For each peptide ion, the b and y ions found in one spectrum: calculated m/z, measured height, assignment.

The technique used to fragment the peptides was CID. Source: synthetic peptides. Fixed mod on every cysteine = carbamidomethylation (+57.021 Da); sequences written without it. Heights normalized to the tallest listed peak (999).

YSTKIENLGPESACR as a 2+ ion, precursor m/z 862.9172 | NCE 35
251.103 4 b2
335.150 85 y2
352.150 6 b3
388.671 17 y7(2+)
406.187 67 y3
418.711 11 b7(2+)
445.213 36 y8(2+)
475.253 189 b8(2+)
480.245 83 b4
493.219 190 y4
502.235 14 y9(2+)
552.290 61 b10(2+)
566.756 28 y10(2+)
593.329 262 b5
616.812 34 b11(2+)
622.261 36 y5
623.298 18 y11(2+)
660.328 22 b12(2+)
687.346 203 y12(2+)
695.846 10 b13(2+)
719.314 362 y6
722.372 602 b6
737.870 196 y13(2+)
775.861 110 b14(2+)
776.336 999 y7
781.386 157 y14(2+)
836.415 168 b7
889.420 223 y8
949.499 256 b8
1003.463 375 y9
1006.520 103 b9
1103.573 19 b10
1132.505 670 y10
1232.616 66 b11
1245.589 380 y11
1319.648 35 b12
1373.684 49 y12
1390.685 21 b13
1550.716 35 b14

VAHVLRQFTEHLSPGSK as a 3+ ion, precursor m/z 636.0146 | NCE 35
204.124 47 b4(2+)
234.145 26 y2
238.129 7 y5(2+)
291.166 54 y3
308.172 255 b3
338.716 40 b6(2+)
363.201 140 y7(2+)
388.219 322 y4
402.746 71 b7(2+)
407.240 173 b4
427.722 62 y8(2+)
475.251 390 y5
476.280 198 b8(2+)
478.246 121 y9(2+)
520.324 143 b5
526.804 159 b9(2+)
551.780 242 y10(2+)
588.335 403 y6
591.325 337 b10(2+)
615.809 655 y11(2+)
659.854 549 b11(2+)
676.425 108 b6
716.396 541 b12(2+)
725.394 380 y7
750.402 999 y13(2+)
759.912 821 b13(2+)
799.936 477 y14(2+)
804.484 233 b7
808.439 130 b14(2+)
836.950 164 b15(2+)
854.437 329 y8
868.466 545 y15(2+)
880.466 347 b16(2+)
903.984 71 y16(2+)
951.552 77 b8
955.484 144 y9
1052.600 44 b9
1102.553 30 y10
1181.643 163 b10
1230.611 21 y11
1318.702 7 b11
1431.786 9 b12
1518.818 3 b13

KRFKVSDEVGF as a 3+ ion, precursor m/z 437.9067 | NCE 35
143.105 1 b2(2+)
166.086 155 y1
223.108 147 y2
285.203 2 b2
322.176 13 y3
330.221 6 b5(2+)
431.251 57 b7(2+)
432.272 26 b3
440.724 1 y8(2+)
451.219 4 y4
495.772 53 b8(2+)
514.258 2 y9(2+)
545.306 516 b9(2+)
560.367 4 b4
573.817 999 b10(2+)
592.309 4 y10(2+)
653.278 1 y6
659.435 2 b5
746.467 3 b6
752.346 1 y7
861.494 1 b7
990.537 1 b8

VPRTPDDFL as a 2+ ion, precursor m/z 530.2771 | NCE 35
197.128 17 b2
279.170 262 y2
333.682 10 b6(2+)
353.230 51 b3
391.196 174 b7(2+)
394.197 17 y3
432.217 2 y7(2+)
454.277 80 b4
464.730 999 b8(2+)
480.743 497 y8(2+)
509.224 4 y4
551.330 3 b5
606.277 75 y5
666.357 110 b6
707.325 59 y6
781.384 509 b7
863.426 67 y7
928.452 355 b8
960.479 88 y8

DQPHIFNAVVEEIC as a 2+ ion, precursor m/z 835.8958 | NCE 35
244.093 4 b2
292.133 106 y2
341.146 1 b3
421.175 36 y3
426.704 1 b7(2+)
462.222 2 b8(2+)
478.204 11 b4
511.756 21 b9(2+)
550.218 111 y4
561.291 72 b10(2+)
591.289 32 b5
625.812 140 b11(2+)
649.286 172 y5
690.333 999 b12(2+)
714.353 119 y12(2+)
738.357 145 b6
746.875 412 b13(2+)
748.355 59 y6
778.382 25 y13(2+)
819.392 27 y7
852.400 41 b7
923.437 90 b8
933.435 24 y8
1022.505 450 b9
1080.503 16 y9
1121.574 433 b10
1193.587 5 y10
1250.616 189 b11
1330.646 1 y11
1379.659 218 b12
1427.699 23 y12
1492.743 163 b13

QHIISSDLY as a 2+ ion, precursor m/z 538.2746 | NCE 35
182.081 386 y1
246.650 1 b4(2+)
266.125 10 b2
290.166 12 b5(2+)
295.165 91 y2
379.209 43 b3
391.196 86 b7(2+)
410.192 28 y3
447.738 524 b8(2+)
474.245 31 y8(2+)
492.293 156 b4
497.224 40 y4
579.325 43 b5
584.256 109 y5
666.357 45 b6
697.340 29 y6
781.384 317 b7
810.424 6 y7
894.468 999 b8
947.483 1 y8

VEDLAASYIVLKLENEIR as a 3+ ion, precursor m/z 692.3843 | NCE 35
229.118 117 b2
288.203 16 y2
330.669 2 y5(2+)
344.145 147 b3
387.211 2 y6(2+)
417.246 3 y3
451.259 18 y7(2+)
457.229 66 b4
507.801 16 y8(2+)
528.266 103 b5
531.289 26 y4
557.335 32 y9(2+)
599.304 46 b6
613.877 35 y10(2+)
660.331 33 y5
686.336 3 b7
695.409 1 y11(2+)
708.411 4 b13(2+)
772.932 1 b14(2+)
773.415 62 y6
774.443 825 y13(2+)
809.962 999 y14(2+)
829.954 2 b15(2+)
849.399 8 b8
901.510 9 y7
951.017 2 b17(2+)
962.483 9 b9
1014.594 7 y8
1061.551 8 b10
1113.663 4 y9
1174.635 14 b11
1226.747 2 y10
1302.730 2 b12
1389.810 1 y11
1544.857 1 b14
1547.879 1 y13

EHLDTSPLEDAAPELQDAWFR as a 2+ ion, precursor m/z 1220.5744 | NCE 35
380.193 12 b3
495.220 14 b4
508.267 29 y3
569.257 2 b10(2+)
579.304 138 y4
596.267 18 b5
640.294 1 b12(2+)
652.325 1 y11(2+)
683.299 47 b6
694.331 46 y5
709.839 1 y12(2+)
753.341 1 b14(2+)
774.360 1 y13(2+)
780.352 4 b7
809.883 6 b15(2+)
822.389 73 y6
830.902 1 y14(2+)
879.428 7 y15(2+)
893.436 24 b8
931.426 1 b17(2+)
935.473 83 y7
966.945 2 b18(2+)
1022.479 49 b9
1064.516 23 y8
1133.519 3 b20(2+)
1137.506 113 b10
1161.569 999 y9
1208.543 72 b11
1232.606 188 y10
1279.580 369 b12
1303.643 262 y11
1376.633 10 b13
1418.670 160 y12
1505.675 36 b14
1547.713 67 y13
1618.760 34 b15
1660.797 19 y14
1746.818 27 b16
1757.849 359 y15
1844.881 148 y16
1861.845 64 b17
1932.882 20 b18
1945.929 73 y17

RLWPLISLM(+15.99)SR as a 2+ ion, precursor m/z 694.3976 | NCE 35
262.151 163 y2
270.192 190 b2
305.155 6 y5(2+)
390.250 72 b6(2+)
409.186 64 y3
418.239 19 y7(2+)
433.766 60 b7(2+)
456.272 474 b3
466.765 88 y8(2+)
490.308 155 b8(2+)
522.270 95 y4
553.325 72 b4
559.805 326 y9(2+)
607.342 115 b10(2+)
609.302 292 y5
616.347 181 y10(2+)
666.409 930 b5
722.387 108 y6
779.493 999 b6
835.471 46 y7
866.525 266 b7
932.523 484 y8
979.609 390 b8
1118.603 271 y9
1126.644 265 b9
1213.676 237 b10
1231.687 616 y10

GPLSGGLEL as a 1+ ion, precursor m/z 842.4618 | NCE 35
261.145 16 y2
268.166 24 b3
355.198 87 b4
374.229 9 y3
412.219 64 b5
431.250 4 y4
469.241 132 b6
488.271 55 y5
575.304 270 y6
582.325 421 b7
688.388 48 y7
711.367 999 b8
785.440 26 y8

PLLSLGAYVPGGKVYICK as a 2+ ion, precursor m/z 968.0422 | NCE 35
307.143 22 y2
324.228 15 b3
411.260 19 b4
420.228 20 y3
511.279 6 y9(2+)
524.344 23 b5
581.366 15 b6
583.291 51 y4
627.366 4 b13(2+)
642.344 7 y11(2+)
652.403 41 b7
682.359 33 y5
706.374 13 y13(2+)
758.432 5 b15(2+)
762.916 20 y14(2+)
806.432 51 y15(2+)
810.454 10 y6
815.466 130 b8
862.974 76 y16(2+)
867.476 21 y7
894.990 19 b17(2+)
914.535 262 b9
919.516 22 y17(2+)
924.497 62 y8
1011.587 11 b10
1021.550 999 y9
1068.609 8 b11
1120.618 259 y10
1125.630 7 b12
1253.725 14 b13
1283.682 243 y11
1352.794 54 b14
1354.719 90 y12
1411.740 271 y13
1515.857 40 b15
1524.824 46 y14
1611.856 38 y15
1628.941 79 b16
1724.940 8 y16
1788.972 5 b17
1838.024 1 y17

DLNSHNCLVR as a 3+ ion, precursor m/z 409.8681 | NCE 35
137.597 4 y2(2+)
175.119 41 y1
194.139 6 y3(2+)
229.118 769 b2
274.155 411 y4(2+)
274.187 411 y2
284.130 17 b5(2+)
331.176 67 y5(2+)
341.151 49 b6(2+)
343.161 87 b3
387.271 216 y3
399.706 346 y6(2+)
421.167 80 b7(2+)
430.193 16 b4
443.222 999 y7(2+)
477.709 141 b8(2+)
547.302 42 y4
556.785 56 y9(2+)
567.252 21 b5
661.345 31 y5
681.295 15 b6
798.404 7 y6
841.326 16 b7
885.436 1 y7
954.410 2 b8

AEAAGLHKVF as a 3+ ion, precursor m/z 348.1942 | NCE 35
166.086 48 y1
197.128 1 y3(2+)
201.087 132 b2
265.155 4 y2
265.658 11 y4(2+)
272.124 7 b3
322.200 2 y5(2+)
325.666 7 b7(2+)
343.161 1 b4
350.711 2 y6(2+)
386.229 39 y7(2+)
389.714 1 b8(2+)
393.250 5 y3
400.183 1 b5
421.748 999 y8(2+)
439.248 4 b9(2+)
486.269 72 y9(2+)
513.267 1 b6
530.309 13 y4
643.393 1 y5
650.326 1 b7
700.414 3 y6
771.451 1 y7

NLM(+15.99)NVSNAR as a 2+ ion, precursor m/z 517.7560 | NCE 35
175.119 76 y1
224.119 4 y4(2+)
228.134 154 b2
246.156 83 y2
273.653 8 y5(2+)
360.199 168 y3
375.170 203 b3
404.193 356 y7(2+)
447.231 999 y4
460.735 874 y8(2+)
489.213 156 b4
546.299 252 y5
588.281 444 b5
660.342 592 y6
675.313 32 b6
789.356 67 b7
807.378 624 y7
860.393 25 b8
920.462 100 y8